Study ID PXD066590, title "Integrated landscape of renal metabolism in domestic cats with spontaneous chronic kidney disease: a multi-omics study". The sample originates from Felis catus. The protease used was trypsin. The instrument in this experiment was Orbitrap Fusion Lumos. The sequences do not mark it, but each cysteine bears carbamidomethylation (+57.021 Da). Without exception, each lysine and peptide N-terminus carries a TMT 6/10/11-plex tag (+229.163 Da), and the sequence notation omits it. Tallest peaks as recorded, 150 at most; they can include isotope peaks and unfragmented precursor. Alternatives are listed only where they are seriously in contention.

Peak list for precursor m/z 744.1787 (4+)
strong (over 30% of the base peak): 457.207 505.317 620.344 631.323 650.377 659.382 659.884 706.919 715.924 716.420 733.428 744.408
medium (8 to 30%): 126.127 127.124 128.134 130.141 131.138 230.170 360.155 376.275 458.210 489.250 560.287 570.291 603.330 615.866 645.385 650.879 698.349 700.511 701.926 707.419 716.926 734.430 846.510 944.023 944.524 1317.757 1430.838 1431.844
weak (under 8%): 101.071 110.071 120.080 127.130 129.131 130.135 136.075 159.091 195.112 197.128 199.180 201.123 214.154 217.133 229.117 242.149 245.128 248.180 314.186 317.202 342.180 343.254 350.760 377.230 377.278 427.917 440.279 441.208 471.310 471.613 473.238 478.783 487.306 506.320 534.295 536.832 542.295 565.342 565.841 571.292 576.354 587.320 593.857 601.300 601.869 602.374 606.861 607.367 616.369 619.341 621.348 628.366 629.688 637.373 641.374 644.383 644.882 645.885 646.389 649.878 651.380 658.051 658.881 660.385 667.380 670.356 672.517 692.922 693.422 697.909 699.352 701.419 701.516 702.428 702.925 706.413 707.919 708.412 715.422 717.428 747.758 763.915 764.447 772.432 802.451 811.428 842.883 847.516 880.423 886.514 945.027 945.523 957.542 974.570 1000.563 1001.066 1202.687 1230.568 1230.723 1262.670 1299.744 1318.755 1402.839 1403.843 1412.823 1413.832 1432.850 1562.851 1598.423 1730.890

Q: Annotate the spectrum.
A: y1 +K (376.275), y2 +E (505.317), y3 +D (620.344), y4 +I (733.428), y5 +I (846.510), y6 +Q (974.570), y8 +DI (1202.687), y11++ +PPF (772.432), b1 +I (343.254), b2 +K (700.511), b2++ (350.760), b5++ +PGS (471.310), b6++ +M (536.832), b7++ +G (565.342), b8 +T (1230.723), b8++ (615.866), b9 +S (1317.757), b9++ (659.382), b10 +I (1430.838), b10++ (715.924), b11++ +P (764.447), b13++ +PF (886.514), b14++ +D (944.023), b15++ +I (1000.563), y2-H2O (487.306), y4-H2O (715.422), y6-NH3 (957.542), y6-H2O++ (478.783), y11-NH3++ (763.915), b8-H2O++ (606.861), b9-H2O (1299.744), b9-H2O++ (650.377), b10-H2O (1412.823), b10-H2O++ (706.919), a2 (672.517), a10 (1402.839), internal PP (195.112), internal SI (201.123), internal IQ-CO (214.154), internal PF-CO (217.133), internal DI (229.117), internal IQ (242.149), internal PF (245.128), internal PPF (342.180), internal PFD (360.155), internal PPFD (457.207), internal PFDI (473.238), internal PPFDI (570.291), internal PFDIQ (601.300), internal PPFDIQ (698.349), imm. Q (101.071), imm. F (120.080), cleaved tag (230.170), tag reporter (126.127), tag reporter (127.124), tag reporter (127.130), tag reporter (128.134), tag reporter (129.131), tag reporter (130.135), tag reporter (130.141), tag reporter (131.138), y1 isotope (377.278), internal PPFD isotope (458.210), y2 isotope (506.320), b7++ isotope (565.841), internal PPFDI isotope (571.292), b8-H2O++ isotope (607.367), b8++ isotope (616.369), y3 isotope (621.348), b9-H2O++ isotope (650.879), b9-H2O++ 2nd isotope (651.380), b9++ isotope (659.884), b9++ 2nd isotope (660.385), internal PPFDIQ isotope (699.352), b2 isotope (701.516), b10-H2O++ isotope (707.419), b10-H2O++ 2nd isotope (707.919), b10++ isotope (716.420), b10++ 2nd isotope (716.926), b10++ 3rd isotope (717.428), y4 isotope (734.430), y5 isotope (847.516), b14++ isotope (944.524), b14++ 2nd isotope (945.027), b14++ 3rd isotope (945.523), b15++ isotope (1001.066), b9 isotope (1318.755), a10 isotope (1403.843), b10-H2O isotope (1413.832), b10 isotope (1431.844), b10 2nd isotope (1432.850)

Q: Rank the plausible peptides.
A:
1) IKPGSMGTSIPPFDIQIIDEK, confident, 99%

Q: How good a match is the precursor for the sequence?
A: The m/z should be 744.1789 in theory, so the error is -0.3 ppm.

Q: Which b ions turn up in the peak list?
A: b1, b2, b5, b6, b7, b8, b9, b10, b11, b13, b14 and b15.

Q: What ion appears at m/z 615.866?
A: m/z 615.866 corresponds to b8++, i.e. the first 8 residues (IKPGSMGT), charge 2+.